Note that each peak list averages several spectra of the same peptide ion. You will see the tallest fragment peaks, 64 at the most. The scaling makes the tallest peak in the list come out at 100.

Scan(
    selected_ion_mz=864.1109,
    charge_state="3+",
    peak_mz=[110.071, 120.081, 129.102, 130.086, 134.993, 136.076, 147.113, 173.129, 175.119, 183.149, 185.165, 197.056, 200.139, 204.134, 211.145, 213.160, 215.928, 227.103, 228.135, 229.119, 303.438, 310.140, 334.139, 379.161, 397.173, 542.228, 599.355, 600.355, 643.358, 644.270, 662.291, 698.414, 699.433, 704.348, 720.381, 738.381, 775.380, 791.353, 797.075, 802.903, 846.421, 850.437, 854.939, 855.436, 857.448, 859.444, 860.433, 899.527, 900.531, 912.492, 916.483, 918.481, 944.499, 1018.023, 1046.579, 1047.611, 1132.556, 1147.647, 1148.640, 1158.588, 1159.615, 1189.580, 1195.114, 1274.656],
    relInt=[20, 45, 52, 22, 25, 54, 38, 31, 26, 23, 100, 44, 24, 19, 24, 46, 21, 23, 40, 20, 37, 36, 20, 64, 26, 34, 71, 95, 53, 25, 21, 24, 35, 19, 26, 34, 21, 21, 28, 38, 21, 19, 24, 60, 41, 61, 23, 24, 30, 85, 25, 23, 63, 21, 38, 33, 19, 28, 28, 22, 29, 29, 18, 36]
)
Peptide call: VINDNFGIIEGLM(ox)TTVHATTATQK (fairly high, 90%)
Modified residues: oxidation on M13; Calculated monoisotopic mass: 2589.3109 Da; Share of listed intensity explained: 37%; Cleavages seen: 10 of 23; Organism: Escherichia coli; Order not shown by the fragments: V1-I2, D4-N5, G7-I8, G11-V16, A18-Q23
Annotation: H immonium = 110.071, F immonium = 120.081, y1-H2O = 129.102, y1-NH3 = 130.086, y1 = 147.113, a2 = 185.165, b2 = 213.160, y7 = 720.381, y14^2 = 738.381, y15^2 = 802.903, y16-H2O^2 = 850.437, b8-H2O = 855.436, y8 = 857.448, y16^2 = 859.444, y18-CH4SO^2 = 912.492, y18^2 = 944.499, y19^2 = 1018.023, y21^2 = 1132.556, y22^2 = 1189.580

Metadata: Species sampled: Escherichia coli. Fragmentation technique: HCD.